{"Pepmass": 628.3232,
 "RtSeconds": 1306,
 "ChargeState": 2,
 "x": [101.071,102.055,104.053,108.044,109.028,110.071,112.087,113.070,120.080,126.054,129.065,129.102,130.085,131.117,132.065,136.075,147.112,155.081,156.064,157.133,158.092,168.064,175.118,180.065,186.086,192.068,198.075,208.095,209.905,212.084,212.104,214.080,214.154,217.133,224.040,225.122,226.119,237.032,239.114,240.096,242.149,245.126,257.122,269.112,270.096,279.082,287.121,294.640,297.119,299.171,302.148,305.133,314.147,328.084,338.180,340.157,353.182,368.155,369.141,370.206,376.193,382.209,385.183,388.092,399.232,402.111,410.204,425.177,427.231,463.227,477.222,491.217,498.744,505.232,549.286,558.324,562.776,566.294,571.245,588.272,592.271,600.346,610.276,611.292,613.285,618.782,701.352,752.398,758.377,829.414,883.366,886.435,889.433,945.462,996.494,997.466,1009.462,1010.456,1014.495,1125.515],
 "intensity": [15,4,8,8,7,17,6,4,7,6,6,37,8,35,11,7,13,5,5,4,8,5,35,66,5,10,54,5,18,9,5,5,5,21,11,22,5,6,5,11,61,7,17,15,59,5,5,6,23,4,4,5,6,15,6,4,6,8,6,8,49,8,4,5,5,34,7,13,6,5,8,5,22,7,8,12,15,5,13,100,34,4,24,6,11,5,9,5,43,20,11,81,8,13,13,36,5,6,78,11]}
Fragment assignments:
175.118,y1 +R
376.193,y3 +SN
491.217,y4 +D
588.272,y5 +P
701.352,y6 +L
758.377,y7 +G
829.414,y8 +A
886.435,y9 +G
1014.495,y10 +Q
242.149,b2 +IQ
370.206,b3 +Q
427.231,b4 +G
158.092,y1-NH3
571.245,y5-NH3
997.466,y10-NH3
498.744,y10-H2O^2
562.776,y11-H2O^2
225.122,b2-NH3
353.182,b3-NH3
410.204,b4-NH3
214.154,a2
399.232,a4
129.065,int GA
186.086,int QG
257.122,int QQ
299.171,int GAGL
314.147,int QQG
385.183,int QQGA
101.071,immonium Q
112.087,immonium R-NH3
Peptide call: IQQGAGLPDSNR
Match confidence: confident
Alternative assignments: none in contention
Modified residues: none; Backbone bonds with an ion: 9 of 11; Measured neutral mass: 1254.632 Da

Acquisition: Enzyme: trypsin. Measured on Q Exactive HF.